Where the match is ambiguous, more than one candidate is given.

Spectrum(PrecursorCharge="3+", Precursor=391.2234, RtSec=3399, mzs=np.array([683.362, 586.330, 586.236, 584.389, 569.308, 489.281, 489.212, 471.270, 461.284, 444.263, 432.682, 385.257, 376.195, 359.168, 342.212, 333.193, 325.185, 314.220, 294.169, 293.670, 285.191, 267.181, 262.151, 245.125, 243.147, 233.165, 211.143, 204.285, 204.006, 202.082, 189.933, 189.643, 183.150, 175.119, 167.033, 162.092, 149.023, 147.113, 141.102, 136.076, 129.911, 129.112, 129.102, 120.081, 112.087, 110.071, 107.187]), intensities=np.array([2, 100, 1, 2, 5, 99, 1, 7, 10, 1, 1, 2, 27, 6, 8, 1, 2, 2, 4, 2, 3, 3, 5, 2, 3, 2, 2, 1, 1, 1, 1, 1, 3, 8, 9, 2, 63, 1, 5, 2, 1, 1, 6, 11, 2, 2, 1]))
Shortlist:
* KGVFGPPLNSR, confident
Mods: none | Mass error: -2.2 ppm | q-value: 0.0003 | Protein match: Dynein axonemal heavy chain 7 (Dhc36C, A0A6H2EJG3) | Protein positions: 2019-2029 | Observed mass: 1170.648 Da
Ion assignments: {"175.119": "y1", "262.151": "y2", "376.195": "y3", "285.191": "b3", "489.281": "b5", "586.330": "b6", "293.670": "b6^2+", "245.125": "y2-NH3", "359.168": "y3-NH3", "267.181": "b3-H2O", "471.270": "b5-H2O", "569.308": "b6-NH3", "333.193": "b7-H2O^2+", "461.284": "a5", "183.150": "int(PL-CO)", "202.082": "int(NS)", "211.143": "int(PL)", "325.185": "int(PLN)", "112.087": "immonium R-NH3", "120.081": "immonium F", "129.112": "immonium R"}

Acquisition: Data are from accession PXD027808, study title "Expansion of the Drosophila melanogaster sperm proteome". Sample: Drosophila melanogaster. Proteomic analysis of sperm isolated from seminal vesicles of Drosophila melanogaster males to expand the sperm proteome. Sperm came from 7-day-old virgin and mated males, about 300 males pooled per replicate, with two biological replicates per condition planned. Conditions of this sample: strain: w1118; material: sperm from seminal vesicles; time: 7 days old; medium: cornmeal medium. Digestion was done with trypsin. Instrument of acquisition: Q Exactive.